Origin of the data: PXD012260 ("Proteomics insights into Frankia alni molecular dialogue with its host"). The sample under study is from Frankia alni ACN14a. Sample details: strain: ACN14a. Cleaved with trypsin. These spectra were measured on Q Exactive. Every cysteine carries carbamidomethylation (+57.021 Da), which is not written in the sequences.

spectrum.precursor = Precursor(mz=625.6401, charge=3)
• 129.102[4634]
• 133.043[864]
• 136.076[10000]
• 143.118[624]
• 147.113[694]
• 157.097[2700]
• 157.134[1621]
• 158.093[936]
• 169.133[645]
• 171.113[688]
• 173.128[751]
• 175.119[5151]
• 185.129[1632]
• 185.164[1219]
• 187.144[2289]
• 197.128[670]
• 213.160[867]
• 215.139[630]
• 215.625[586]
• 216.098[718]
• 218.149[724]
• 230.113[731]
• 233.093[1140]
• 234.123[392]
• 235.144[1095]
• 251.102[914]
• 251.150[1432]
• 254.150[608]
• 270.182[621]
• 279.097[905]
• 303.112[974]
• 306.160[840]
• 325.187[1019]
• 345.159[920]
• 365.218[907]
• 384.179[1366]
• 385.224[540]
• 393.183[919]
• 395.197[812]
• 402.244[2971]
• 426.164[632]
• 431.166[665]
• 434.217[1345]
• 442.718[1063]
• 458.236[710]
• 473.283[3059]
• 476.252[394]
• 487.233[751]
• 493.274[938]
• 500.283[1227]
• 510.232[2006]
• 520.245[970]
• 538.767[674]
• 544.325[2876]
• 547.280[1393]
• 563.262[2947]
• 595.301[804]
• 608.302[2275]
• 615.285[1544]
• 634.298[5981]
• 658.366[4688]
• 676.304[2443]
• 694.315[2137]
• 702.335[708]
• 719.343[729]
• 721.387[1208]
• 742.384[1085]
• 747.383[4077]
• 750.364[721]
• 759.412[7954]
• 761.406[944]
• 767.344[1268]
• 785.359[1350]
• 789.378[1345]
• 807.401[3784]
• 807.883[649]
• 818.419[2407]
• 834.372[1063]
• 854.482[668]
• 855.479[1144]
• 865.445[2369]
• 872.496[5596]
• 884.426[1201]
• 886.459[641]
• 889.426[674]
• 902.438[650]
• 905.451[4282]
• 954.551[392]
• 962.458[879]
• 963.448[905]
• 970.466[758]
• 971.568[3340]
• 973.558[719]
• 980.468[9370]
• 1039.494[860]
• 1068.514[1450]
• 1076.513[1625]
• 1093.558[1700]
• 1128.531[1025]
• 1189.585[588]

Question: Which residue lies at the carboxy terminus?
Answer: R, that is, arginine.

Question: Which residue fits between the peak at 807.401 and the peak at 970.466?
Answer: The peaks are 163.065 apart, matching tyrosine (Y) with residue mass 163.063.

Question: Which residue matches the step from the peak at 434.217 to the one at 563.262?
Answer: The gap amounts to 129.045; the matching residue is glutamate (E) at residue mass 129.043.

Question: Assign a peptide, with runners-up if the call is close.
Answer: LHSGDPSLYSALAEQMR
Est. probability: 99%

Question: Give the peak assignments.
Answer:
Y immonium	136.08
y1-NH3	158.09
y1	175.12
b2	251.15
y2	306.16
y3	434.22
b5	510.23
b10-H2O^2	520.25
y4	563.26
y5	634.30
b7-H2O	676.30
b7	694.32
y6	747.38
b8	807.40
y7	818.42
y8	905.45
b9	970.47
b10-H2O	1039.49
y9	1068.51
b11	1128.53
Apparently also in the isolation window: LACAAGASTVVLTNAAGGLR (3+), giving b2 185.13, b3 345.16, y4 402.24, y5 473.28, b5 487.23, y7 658.37, y8 759.41, y9 872.50, b10 902.44, y10 971.57